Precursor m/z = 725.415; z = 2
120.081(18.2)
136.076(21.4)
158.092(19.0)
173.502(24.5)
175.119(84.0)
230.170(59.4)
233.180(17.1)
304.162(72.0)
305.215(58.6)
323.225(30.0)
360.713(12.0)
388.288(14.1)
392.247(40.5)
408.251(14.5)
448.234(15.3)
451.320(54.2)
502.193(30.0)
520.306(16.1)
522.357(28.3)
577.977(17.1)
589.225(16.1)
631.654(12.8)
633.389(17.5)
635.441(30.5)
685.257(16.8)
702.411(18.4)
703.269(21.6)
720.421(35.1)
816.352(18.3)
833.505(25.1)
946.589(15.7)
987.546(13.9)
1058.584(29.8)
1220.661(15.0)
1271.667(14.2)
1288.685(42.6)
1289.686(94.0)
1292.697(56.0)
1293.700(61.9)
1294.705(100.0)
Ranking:
* [TMTpro]-SAGLSLLAEER, 99%
Species: Rattus norvegicus | Neutral mass: 1448.815 Da
Interpreted peaks:
- 158.092: y1-NH3
- 175.119: y1
- 304.162: y2
- 305.215: whole tag
- 392.247: b1
- 520.306: b3
- 633.389: b4
- 702.411: b5-H2O
- 720.421: b5
- 833.505: b6
- 946.589: b7
- 987.546: y9
- 1058.584: y10

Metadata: Biological source: Rattus norvegicus. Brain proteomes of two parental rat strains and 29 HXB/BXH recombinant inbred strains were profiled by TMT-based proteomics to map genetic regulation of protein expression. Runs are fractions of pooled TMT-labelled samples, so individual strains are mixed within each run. Sample conditions: material: whole brain. The peptides come from proteins digested with trypsin. Fragmentation was carried out by HCD, with Orbitrap Fusion as the instrument.